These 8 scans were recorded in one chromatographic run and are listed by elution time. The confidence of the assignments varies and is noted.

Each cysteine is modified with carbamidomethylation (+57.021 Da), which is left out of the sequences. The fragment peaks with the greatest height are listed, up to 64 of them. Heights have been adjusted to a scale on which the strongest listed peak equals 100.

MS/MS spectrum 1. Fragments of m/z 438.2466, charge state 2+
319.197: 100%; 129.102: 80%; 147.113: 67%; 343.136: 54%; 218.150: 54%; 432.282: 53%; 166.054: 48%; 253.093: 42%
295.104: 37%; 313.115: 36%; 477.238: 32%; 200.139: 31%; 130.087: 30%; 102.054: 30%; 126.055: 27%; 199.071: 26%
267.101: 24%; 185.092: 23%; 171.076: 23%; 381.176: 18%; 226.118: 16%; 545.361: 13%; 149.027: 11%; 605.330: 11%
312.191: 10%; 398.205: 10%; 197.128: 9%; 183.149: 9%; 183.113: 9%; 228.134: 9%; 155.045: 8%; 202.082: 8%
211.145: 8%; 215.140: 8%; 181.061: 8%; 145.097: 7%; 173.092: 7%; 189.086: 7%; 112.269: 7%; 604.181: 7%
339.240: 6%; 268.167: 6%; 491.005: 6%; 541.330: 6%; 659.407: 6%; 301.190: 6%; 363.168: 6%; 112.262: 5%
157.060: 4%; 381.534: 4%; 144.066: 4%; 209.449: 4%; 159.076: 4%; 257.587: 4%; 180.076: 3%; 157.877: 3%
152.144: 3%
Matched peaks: 147.113 y1 +K; 218.150 y2 +A; 319.197 y3 +T; 432.282 y4 +I; 545.361 y5 +I; 659.407 y6 +N; 129.102 y1-H2O; 130.087 y1-NH3; 200.139 y2-H2O; 301.190 y3-H2O; 199.071 b2-H2O; 313.115 b3-H2O; 102.054 a1; 189.086 a2
Top candidate: ESNIITAK (very high, 98%)
Modified residues: none
Matched intensity: 49%

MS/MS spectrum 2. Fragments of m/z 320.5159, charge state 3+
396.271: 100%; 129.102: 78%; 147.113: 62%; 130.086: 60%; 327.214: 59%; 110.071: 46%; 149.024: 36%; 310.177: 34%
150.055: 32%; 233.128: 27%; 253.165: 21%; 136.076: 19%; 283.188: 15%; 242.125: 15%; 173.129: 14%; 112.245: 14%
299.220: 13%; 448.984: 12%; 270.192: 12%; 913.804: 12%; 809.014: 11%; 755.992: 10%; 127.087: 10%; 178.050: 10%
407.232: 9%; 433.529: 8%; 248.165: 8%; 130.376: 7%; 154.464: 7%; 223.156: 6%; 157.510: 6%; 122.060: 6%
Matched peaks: 147.113 y1 +K; 310.177 y2 +Y; 407.232 y3 +P; 270.192 b2 +LR; 327.214 b3 +G; 129.102 y1-H2O; 130.086 y1-NH3; 253.165 b2-NH3; 127.087 b2-NH3²⁺; 299.220 a3; 136.076 Imm-Y
Top candidate: LRGPEPYK (high, 90%)
Modified residues: none
Matched intensity: 48%

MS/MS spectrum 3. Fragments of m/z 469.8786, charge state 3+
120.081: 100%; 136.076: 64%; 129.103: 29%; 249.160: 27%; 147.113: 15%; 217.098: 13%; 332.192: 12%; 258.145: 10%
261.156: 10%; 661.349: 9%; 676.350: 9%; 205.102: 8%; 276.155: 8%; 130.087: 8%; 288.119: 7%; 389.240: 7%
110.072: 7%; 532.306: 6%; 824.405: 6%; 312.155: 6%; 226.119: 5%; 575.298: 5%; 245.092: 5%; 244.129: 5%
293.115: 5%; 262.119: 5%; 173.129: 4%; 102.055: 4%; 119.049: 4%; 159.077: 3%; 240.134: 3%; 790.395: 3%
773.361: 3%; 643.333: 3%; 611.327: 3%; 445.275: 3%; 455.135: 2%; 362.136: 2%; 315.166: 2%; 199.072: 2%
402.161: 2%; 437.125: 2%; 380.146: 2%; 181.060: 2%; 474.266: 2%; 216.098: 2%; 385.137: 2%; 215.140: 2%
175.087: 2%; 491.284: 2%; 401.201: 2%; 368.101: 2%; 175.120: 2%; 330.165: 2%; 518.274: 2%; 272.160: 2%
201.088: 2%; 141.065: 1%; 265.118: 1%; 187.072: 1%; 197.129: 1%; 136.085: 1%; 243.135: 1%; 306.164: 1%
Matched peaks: nothing assigned
Top candidate: unknown

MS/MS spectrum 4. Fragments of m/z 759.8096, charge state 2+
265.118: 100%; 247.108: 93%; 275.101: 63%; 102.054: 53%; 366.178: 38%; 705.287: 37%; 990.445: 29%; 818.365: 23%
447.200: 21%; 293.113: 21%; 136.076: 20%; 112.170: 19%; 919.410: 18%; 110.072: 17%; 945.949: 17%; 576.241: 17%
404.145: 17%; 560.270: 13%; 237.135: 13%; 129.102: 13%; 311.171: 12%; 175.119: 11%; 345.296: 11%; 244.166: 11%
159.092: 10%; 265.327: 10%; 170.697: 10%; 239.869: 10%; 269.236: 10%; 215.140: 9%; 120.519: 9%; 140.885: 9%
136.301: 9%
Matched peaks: nothing assigned
Top candidate: no peptide assigned

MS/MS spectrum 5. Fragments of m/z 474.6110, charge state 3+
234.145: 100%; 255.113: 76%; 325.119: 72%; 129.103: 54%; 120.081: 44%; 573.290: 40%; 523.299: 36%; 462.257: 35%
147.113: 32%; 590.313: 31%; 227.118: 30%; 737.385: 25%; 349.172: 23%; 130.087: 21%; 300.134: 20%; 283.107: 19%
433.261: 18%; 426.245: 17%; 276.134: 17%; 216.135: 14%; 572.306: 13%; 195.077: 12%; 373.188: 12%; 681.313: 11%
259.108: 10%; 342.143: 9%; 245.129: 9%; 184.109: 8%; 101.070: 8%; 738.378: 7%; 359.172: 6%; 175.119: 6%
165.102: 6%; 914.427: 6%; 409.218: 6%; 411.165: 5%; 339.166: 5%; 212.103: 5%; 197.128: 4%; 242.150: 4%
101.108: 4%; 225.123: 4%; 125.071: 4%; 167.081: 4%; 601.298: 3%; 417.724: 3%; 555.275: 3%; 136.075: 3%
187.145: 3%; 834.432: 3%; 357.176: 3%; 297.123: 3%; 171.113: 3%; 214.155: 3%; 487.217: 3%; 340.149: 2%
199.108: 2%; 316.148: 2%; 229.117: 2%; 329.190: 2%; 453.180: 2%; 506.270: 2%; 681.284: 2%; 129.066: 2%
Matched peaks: 175.119 y1 +R; 329.190 y3 +GP; 165.102 y3²⁺; 426.245 y4 +P; 523.299 y5 +P; 572.306 b5; 409.218 y4-NH3; 506.270 y5-NH3; 555.275 b5-NH3; 101.070 Imm-Q; 101.108 Imm-K
Top candidate: IKDSQITIPPGPR (low, 50%)
Probable second peptide in the scan: NPFQLDSK [z=2] - 147.113 y1; 212.103 b2; 234.145 y2; 349.172 y3; 359.172 b3; 462.257 y4; 590.313 y5; 737.385 y6; 834.432 y7

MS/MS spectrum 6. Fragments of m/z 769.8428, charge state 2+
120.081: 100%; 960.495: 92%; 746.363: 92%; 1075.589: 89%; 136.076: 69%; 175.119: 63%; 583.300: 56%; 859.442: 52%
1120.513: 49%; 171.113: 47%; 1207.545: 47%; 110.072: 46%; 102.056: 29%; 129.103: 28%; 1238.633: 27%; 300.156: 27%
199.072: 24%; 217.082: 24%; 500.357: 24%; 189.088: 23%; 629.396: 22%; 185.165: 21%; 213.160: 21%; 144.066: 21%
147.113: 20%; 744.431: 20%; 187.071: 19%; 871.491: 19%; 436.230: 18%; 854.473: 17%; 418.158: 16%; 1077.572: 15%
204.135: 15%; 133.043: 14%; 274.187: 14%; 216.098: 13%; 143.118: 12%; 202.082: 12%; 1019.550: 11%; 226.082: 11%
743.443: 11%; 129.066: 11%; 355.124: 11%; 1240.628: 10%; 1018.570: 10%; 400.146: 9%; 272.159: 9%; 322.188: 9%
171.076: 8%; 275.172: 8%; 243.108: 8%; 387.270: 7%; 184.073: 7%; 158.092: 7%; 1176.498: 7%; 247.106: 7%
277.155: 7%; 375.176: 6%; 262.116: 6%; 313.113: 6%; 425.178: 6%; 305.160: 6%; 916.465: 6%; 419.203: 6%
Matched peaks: nothing assigned
Top candidate: unidentified

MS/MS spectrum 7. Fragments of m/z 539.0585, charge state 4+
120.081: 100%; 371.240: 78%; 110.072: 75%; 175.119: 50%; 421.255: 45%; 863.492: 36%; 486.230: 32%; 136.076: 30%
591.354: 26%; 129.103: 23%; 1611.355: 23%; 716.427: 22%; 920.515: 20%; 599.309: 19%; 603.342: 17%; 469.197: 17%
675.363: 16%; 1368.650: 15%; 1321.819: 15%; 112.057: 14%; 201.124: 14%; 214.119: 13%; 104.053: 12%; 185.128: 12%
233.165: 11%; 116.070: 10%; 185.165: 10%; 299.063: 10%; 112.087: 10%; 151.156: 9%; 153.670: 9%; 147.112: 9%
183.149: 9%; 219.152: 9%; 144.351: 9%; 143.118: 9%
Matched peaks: 175.119 y1 +R; 421.255 y3 +FV; 591.354 y5 +GL; 920.515 y8 +DTL; 486.230 b5; 599.309 b6 +I; 469.197 b5-NH3; 185.128 internal AI; 201.124 internal LS; 110.072 Imm-H; 112.087 Imm-R-NH3; 120.081 Imm-F
Top candidate: KGDNAILLSAHIDTLGLFVR (high, 90%)
Modified residues: none
Matched intensity: 50%

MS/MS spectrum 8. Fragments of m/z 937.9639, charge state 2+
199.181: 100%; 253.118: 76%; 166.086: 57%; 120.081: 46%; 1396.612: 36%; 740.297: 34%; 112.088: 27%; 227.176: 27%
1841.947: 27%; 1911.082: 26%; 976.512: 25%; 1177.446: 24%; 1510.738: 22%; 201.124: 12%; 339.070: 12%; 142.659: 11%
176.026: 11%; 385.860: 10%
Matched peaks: nothing assigned
Top candidate: no reliable match

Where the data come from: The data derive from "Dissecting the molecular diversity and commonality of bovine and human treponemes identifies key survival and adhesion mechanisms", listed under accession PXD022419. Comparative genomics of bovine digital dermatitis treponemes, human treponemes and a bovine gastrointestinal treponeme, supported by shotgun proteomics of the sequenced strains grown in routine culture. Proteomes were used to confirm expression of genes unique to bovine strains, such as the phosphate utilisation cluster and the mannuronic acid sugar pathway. Recorded for this sample: organism: Treponema pedis; material: cell pellet. Digestion was done with trypsin. The measurements were made on Q Exactive.